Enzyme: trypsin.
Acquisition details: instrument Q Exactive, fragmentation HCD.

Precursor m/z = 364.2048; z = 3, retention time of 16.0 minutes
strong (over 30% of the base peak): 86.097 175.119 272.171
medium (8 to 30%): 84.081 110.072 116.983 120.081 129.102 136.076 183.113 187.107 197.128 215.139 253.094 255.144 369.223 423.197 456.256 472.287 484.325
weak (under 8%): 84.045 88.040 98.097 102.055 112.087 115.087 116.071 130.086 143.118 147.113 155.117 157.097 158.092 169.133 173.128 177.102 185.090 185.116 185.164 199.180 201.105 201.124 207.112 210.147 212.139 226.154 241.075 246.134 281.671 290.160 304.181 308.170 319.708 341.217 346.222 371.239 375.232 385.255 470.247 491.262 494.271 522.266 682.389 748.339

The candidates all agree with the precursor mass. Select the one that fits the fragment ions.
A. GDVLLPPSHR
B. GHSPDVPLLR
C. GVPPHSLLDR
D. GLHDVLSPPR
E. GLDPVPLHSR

GLHDVLSPPR (D). In terms of matched b and y ions, the counts are 1 for A, 1 for B, 2 for C, 8 for D and 1 for E.

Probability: 0.99
Ions assigned: 86.097: imm(L/I); 88.040: imm(D); 110.072: imm(H); 112.087: imm(R-NH3); 143.118: a(2); 157.097: int(SP-CO); 158.092: y(1)-NH3; 173.128: int(LS-CO); 175.119: y(1); 183.113: int(LS-H2O); 185.090: int(SP); 185.116: y(3)^2; 201.124: int(LS); 253.094: int(HD); 255.144: y(2)-NH3; 272.171: y(2); 290.160: b(3)-H2O; 308.170: b(3); 369.223: y(3); 423.197: b(4); 456.256: y(4); 494.271: a(5); 522.266: b(5)